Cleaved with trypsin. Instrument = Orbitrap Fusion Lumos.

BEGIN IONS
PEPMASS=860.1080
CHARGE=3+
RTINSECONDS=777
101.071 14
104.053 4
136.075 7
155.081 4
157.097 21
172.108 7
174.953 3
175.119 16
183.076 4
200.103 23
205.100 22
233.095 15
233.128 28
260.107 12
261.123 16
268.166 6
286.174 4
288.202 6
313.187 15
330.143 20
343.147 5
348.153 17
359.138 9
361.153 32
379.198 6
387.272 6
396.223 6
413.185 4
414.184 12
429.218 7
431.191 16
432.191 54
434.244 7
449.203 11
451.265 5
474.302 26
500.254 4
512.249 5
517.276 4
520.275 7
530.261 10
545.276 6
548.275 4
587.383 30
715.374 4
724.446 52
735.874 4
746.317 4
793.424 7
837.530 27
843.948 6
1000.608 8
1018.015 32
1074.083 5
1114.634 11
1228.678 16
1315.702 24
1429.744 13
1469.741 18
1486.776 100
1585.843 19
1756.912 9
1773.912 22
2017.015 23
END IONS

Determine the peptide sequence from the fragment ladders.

The neutral mass of the precursor (m/z 860.1080, 3+) is 2577.302 Da.

The y-ion series, read from the C-terminus, with a start of 19.018 (water plus a proton):
y1 175.119: +156.101 = R
y2 288.202: +113.083 = L/I
y3 387.272: +99.070 = V
y4 474.302: +87.030 = S
y5 587.383: +113.081 = L/I
y6 724.446: +137.063 = H
y7 837.530: +113.084 = L/I
y9 1114.634: +277.104 = a gap, perhaps N + Y
y10 1228.678: +114.044 = N
y11 1315.702: +87.024 = S
y12 1429.744: +114.042 = N
y13 1486.776: +57.032 = G
y14 1585.843: +99.067 = V
y16 1773.912: +188.069 = a gap, perhaps G + M, or S + T
Spacing between the final y ion and MH+: 804.40 = an unread stretch

The b-ion series, read from the N-terminus, with a start of 1.007 (one proton):
b2 233.095: +232.088 = a gap, perhaps M + T
b3 361.153: +128.058 = Q
b4 432.191: +71.038 = A
b5 545.276: +113.085 = L/I

Given the precursor mass, the b ion at 545.276 and the y ion at 1773.912 break bonds that are 260.13 apart: a gap, perhaps L/I + M(+15.99), or P + Y

Together the steps give [gap 232.088]QAL[gap 260.13][gap 188.069]VGNSN[gap 277.104]LHLSVLR, with each open stretch written as its mass. L stands for leucine or isoleucine, which have the same mass.

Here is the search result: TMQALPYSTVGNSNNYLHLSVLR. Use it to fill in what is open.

The gap of 232.088 is TM, calculated 232.088.
The gap of 260.13 is PY, calculated 260.116.
The gap of 188.069 is ST, calculated 188.080.
The gap of 277.104 is NY, calculated 277.106.
Peptide mass: 2577.301 Da (calculated).

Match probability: 99%
Marked peaks: y1 at 175.119 | y2 at 288.202 | y3 at 387.272 | y4 at 474.302 | y5 at 587.383 | y6 at 724.446 | y7 at 837.530 | y9 at 1114.634 | y10 at 1228.678 | y11 at 1315.702 | y12 at 1429.744 | y12²⁺ at 715.374 | y13 at 1486.776 | y14 at 1585.843 | y14²⁺ at 793.424 | y15²⁺ at 843.948 | y16 at 1773.912 | b2 at 233.095 | b3 at 361.153 | b4 at 432.191 | b5 at 545.276 | y13-NH3 at 1469.741 | y18-NH3 at 2017.015 | b4-H2O at 414.184 | a2 at 205.100 | a5 at 517.276 | VG internal at 157.097 | QA-CO internal at 172.108 | QA internal at 200.103 | PY-CO internal at 233.128 | MQ internal at 260.107 | PY internal at 261.123 | QAL internal at 313.187 | PYS-H2O internal at 330.143 | PYS internal at 348.153 | PYST internal at 449.203 | LHLS internal at 451.265 | imm Q at 101.071 | imm M at 104.053 | imm Y at 136.075